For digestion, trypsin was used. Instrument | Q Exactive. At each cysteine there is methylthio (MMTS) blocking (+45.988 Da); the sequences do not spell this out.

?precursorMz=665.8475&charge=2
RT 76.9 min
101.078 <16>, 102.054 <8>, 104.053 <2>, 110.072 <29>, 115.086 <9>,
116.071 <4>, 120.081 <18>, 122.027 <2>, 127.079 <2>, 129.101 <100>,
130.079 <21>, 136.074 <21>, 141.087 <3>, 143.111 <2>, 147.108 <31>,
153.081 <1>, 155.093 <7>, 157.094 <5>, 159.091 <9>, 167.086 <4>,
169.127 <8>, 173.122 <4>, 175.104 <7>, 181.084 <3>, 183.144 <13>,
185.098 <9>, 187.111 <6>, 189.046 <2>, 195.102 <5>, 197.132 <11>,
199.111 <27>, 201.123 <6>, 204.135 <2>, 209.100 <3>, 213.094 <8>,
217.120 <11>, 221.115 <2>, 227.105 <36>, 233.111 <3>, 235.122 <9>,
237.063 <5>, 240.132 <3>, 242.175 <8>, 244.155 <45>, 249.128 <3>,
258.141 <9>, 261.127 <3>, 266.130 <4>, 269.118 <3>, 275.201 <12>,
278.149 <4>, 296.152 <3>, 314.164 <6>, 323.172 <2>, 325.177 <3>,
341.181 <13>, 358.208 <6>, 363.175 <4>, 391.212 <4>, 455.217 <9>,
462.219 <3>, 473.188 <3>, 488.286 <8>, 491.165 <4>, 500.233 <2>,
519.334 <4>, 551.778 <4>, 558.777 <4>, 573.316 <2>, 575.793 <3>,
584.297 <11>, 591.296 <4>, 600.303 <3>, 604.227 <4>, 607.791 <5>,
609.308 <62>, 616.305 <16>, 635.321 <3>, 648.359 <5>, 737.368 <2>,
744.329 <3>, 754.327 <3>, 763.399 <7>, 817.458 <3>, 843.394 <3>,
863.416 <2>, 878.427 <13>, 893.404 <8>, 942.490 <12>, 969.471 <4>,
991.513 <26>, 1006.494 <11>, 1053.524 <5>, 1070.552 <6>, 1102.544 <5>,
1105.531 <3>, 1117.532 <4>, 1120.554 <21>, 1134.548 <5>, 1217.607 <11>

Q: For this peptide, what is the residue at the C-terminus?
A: Lysine (K).

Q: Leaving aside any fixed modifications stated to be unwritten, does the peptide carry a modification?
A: No modifications to list.

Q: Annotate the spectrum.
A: y1-H2O 129.101, y10^2+ 609.308, y8 991.513, y9 1120.554, y7 878.427, y10 1217.607, E immonium 102.054, y6 763.399, y9-H2O 1102.544, y4 519.334, y9-H2O^2+ 551.778, y10-H2O^2+ 600.303, M immonium 104.053

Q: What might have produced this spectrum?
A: IPELDDEMLKK (prob. 99%)

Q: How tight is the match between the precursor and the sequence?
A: Since the calculated m/z is 665.8498, the error works out to -3.4 ppm.

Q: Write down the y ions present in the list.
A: y4, y6, y7, y8, y9 and y10.

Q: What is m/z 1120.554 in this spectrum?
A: The ion observed at m/z 1120.554 is y9. It represents the last 9 residues (ELDDEMLKK), charge 1+.